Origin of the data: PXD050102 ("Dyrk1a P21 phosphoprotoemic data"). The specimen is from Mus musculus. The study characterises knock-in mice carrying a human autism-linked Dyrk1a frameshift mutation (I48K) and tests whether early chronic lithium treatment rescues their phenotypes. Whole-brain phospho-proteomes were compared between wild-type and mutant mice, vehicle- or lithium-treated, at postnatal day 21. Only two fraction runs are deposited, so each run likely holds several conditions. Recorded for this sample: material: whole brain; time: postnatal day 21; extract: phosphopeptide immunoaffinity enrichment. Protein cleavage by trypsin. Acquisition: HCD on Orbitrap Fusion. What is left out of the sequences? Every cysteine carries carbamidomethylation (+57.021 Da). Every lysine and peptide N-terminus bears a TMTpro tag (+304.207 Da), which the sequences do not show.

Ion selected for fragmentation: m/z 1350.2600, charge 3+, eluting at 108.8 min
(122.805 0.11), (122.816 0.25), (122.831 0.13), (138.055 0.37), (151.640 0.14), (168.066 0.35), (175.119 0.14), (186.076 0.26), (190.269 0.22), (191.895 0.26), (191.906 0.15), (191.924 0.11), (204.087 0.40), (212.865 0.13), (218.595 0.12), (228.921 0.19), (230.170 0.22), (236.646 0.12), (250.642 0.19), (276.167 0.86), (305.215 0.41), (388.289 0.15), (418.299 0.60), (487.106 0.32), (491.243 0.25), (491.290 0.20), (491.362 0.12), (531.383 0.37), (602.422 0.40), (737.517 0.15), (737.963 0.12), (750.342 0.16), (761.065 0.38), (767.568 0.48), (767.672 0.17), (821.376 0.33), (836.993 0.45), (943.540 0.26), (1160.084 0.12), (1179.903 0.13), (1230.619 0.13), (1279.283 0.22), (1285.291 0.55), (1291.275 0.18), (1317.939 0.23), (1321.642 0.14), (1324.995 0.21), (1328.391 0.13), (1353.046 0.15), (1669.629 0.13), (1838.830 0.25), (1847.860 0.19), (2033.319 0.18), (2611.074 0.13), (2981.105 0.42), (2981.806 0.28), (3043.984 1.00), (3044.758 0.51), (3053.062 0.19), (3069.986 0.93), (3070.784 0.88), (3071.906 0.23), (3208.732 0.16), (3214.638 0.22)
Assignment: LLAPEDVKQS[Phospho]PDEFCHS[Phospho]DFEDASQGSDTR
Probability correct: 0.90
Mods: phosphorylation on S10 and phosphorylation on S17
Elemental formula: C153[13C]14H258N40[15N]4O66P2S
Calculated mass: 4047.7732 Da
Explained intensity: 20%
Protein's organism: Mus musculus
Precursor neutral mass: 4047.758 Da
Order not fixed by the main ion series: P4-D6, V7-K8, Q9-D21, S23-D27
Annotation:
* 175.119 = y1
* 276.167 = y2
* 750.342 = y7
* 821.376 = y8
* 418.299 = b1
* 531.383 = b2
* 602.422 = b3
* 943.540 = b6
* 737.963 = b8(2+)
* 305.215 = intact tag